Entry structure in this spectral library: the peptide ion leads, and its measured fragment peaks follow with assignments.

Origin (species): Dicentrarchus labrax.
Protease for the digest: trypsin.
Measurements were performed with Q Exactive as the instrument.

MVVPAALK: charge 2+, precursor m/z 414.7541
• 61.011 9
• 70.066 13 "imm(P)"
• 72.082 28 "imm(V)"
• 74.061 3
• 84.045 3
• 84.081 6 "imm(K-NH3)"
• 86.097 40 "imm(L/I)"
• 101.071 2
• 102.055 3
• 104.053 41 "imm(M)"
• 110.072 6
• 120.081 9
• 129.102 11 "y1-H2O"
• 130.065 5
• 130.086 3 "y1-NH3"
• 136.076 3
• 141.066 2
• 141.102 3 "internal-PA-CO"
• 143.118 2
• 147.113 9 "y1"
• 156.077 4
• 158.100 28
• 159.092 5
• 169.097 6 "internal-PA"
• 171.149 3 "internal-VV-CO"
• 175.119 6
• 185.165 4
• 186.087 5
• 187.086 2
• 197.128 5 "internal-VP"
• 199.144 2 "internal-VV"
• 199.180 2
• 203.121 100 "a2"
• 205.117 2
• 211.144 2
• 215.139 5
• 217.137 2
• 231.116 47 "b2"
• 240.134 31 "internal-PAA"
• 243.134 2
• 250.165 4 "y5^2"
• 260.197 8 "y2"
• 268.165 2 "internal-VPA"
• 272.171 11
• 285.636 2
• 311.208 3
• 325.223 11
• 330.185 2 "b3"
• 331.234 9 "y3"
• 333.192 3
• 339.203 8 "internal-VPAA"
• 353.218 16 "internal-PAAL"
• 371.229 2
• 402.271 4 "y4"
• 424.291 5
• 452.286 4
• 499.324 42 "y5"
• 500.788 2
• 543.327 2
• 565.309 2
• 580.382 2
• 587.295 2
• 598.392 21 "y6"
• 697.458 5 "y7"
Match confidence: 99%

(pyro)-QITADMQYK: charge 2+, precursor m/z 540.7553
• 84.045 26 "a1"
• 84.081 19 "imm(K-NH3)"
• 86.097 69 "imm(L/I)"
• 101.071 25 "imm(Q)"
• 102.055 10
• 104.053 16 "imm(M)"
• 110.072 7
• 120.081 72
• 127.087 7
• 129.066 17
• 129.102 24 "y1-H2O"
• 130.065 7
• 130.086 18 "y1-NH3"
• 132.081 6
• 133.043 7
• 136.076 12 "imm(Y)"
• 144.081 6
• 145.097 73 "internal-TA-CO"
• 147.113 34 "y1"
• 149.070 11
• 155.081 6 "internal-TA-H2O"
• 159.092 31
• 170.060 12
• 173.092 40 "internal-TA"
• 175.119 14
• 179.045 9
• 197.128 79 "a2"
• 215.139 6 "internal-IT"
• 218.100 8
• 219.079 10 "internal-DM-CO"
• 225.123 24 "b2"
• 233.165 36
• 247.074 12 "internal-DM"
• 260.106 19 "internal-MQ"
• 270.054 6
• 276.167 10
• 288.119 35 "internal-TAD"
• 288.202 7
• 290.132 7
• 298.176 6 "a3"
• 308.160 50 "b3-H2O"
• 310.176 66 "y2"
• 326.171 76 "b3"
• 351.202 24
• 375.133 22 "internal-DMQ"
• 379.197 17 "b4-H2O"
• 389.127 8
• 405.209 6
• 420.224 17 "y3-H2O"
• 421.207 24 "y3-NH3"
• 425.262 7
• 438.234 17 "y3"
• 446.171 7 "internal-ADMQ"
• 494.223 7 "b5-H2O"
• 512.235 12 "b5"
• 569.274 49 "y4"
• 648.309 13
• 667.274 6 "y5-NH3"
• 684.301 100 "y5"
• 685.376 30
• 755.338 47 "y6"
• 763.335 19
• 856.387 11 "y7"
• 894.378 7
Match confidence: 99%

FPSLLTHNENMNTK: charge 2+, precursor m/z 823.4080
• 120.081 87 "imm(F)"
• 143.542 24
• 146.279 26
• 147.113 51 "y1"
• 160.935 24
• 180.870 25
• 196.772 39
• 217.133 29 "a2"
• 243.710 28
• 245.130 51 "b2"
• 252.564 27
• 280.166 41 "internal-PSL-H2O"
• 283.352 35
• 298.177 39 "internal-PSL"
• 317.127 32
• 332.161 35 "b3"
• 336.597 32
• 377.798 27
• 397.091 33
• 429.869 30
• 445.246 31 "b4"
• 602.353 33
• 753.809 36
• 796.306 29
• 796.430 33 "b7"
• 817.515 36
• 850.373 66 "y7"
• 987.429 75 "y8"
• 1088.479 100 "y9"
• 1171.288 32
• 1202.561 30
• 1401.690 38 "y12"
• 1524.264 30
• 1603.756 34
• 1687.689 34
• 1692.034 35
Match confidence: 99%